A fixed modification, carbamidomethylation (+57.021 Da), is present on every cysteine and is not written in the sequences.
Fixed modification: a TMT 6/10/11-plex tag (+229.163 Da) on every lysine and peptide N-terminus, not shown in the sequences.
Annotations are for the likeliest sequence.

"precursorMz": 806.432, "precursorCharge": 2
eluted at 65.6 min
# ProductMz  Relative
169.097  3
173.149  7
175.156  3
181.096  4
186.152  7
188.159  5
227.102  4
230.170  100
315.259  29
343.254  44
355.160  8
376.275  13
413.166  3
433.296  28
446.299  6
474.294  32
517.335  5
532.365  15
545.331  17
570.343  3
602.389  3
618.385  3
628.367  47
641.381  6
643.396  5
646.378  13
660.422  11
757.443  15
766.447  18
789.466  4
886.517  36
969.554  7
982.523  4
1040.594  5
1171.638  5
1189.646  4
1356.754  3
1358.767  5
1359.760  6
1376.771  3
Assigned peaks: 376.275 = y1 +K, 433.296 = y2 +G, 532.365 = y3 +V, 660.422 = y4 +Q, 789.466 = y5 +E, 886.517 = y6 +P, 343.254 = b1 +I, 474.294 = b2 +M, 545.331 = b3 +A, 643.396 = y4-NH3, 969.554 = y7-H3PO4, 1040.594 = y8-H3PO4, 1171.638 = y9-H3PO4, 628.367 = b4-H3PO4, 982.523 = b7-H3PO4, 315.259 = a1, 446.299 = a2, 517.335 = a3, 757.443 = parent-H3PO4++, 227.102 = internal-PE, 355.160 = internal-PEQ, 230.170 = intact tag
Top hit: IMAT[Phospho]PEQVGK [99%]
Calculated monoisotopic mass: 1610.8509 Da
Share of listed intensity explained: 81%
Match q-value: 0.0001
Organism: Homo sapiens
Measured neutral mass: 1610.849 Da

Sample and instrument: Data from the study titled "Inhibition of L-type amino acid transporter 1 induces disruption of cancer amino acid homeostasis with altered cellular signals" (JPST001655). Derived from Homo sapiens. Sample details: material: biliary tract cancer cells; strain: KKU-100; time: 15 min; extract: Fe(III)-IMAC phosphopeptide enrichment. Protease used: trypsin. MS/MS acquired on Q Exactive.